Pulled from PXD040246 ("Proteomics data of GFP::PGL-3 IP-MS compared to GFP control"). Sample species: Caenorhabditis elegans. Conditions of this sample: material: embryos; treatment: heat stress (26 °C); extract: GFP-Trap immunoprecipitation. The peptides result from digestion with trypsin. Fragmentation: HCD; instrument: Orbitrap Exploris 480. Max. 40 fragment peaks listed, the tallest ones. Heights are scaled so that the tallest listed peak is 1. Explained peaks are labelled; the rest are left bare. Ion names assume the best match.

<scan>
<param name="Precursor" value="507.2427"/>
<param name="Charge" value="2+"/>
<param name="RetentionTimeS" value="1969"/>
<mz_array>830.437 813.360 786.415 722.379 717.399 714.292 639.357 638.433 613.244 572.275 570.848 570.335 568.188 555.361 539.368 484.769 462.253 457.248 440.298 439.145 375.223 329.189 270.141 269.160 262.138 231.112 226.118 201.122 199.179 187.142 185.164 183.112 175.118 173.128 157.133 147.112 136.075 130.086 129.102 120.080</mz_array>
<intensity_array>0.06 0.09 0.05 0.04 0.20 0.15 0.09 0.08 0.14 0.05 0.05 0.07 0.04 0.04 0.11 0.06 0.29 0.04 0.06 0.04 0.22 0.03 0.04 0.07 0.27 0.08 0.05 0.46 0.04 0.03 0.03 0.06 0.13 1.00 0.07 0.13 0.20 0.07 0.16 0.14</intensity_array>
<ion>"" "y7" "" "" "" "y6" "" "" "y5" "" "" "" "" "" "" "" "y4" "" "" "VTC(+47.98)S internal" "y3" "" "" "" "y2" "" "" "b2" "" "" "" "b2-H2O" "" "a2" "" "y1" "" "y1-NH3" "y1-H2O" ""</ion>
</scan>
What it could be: {"SLVTC(+47.98)SLDK": "very likely, 90%"}
Monoisotopic mass: 1012.4747 Da
Precursor error: -3.8 ppm
Intensity explained: 62%
Backbone bonds with an ion: 7 of 8
Source protein: Pre-mRNA-processing factor 19 (prp-19, Q10051)
Measured neutral mass: 1012.471 Da
Order taken from the database: S1-L2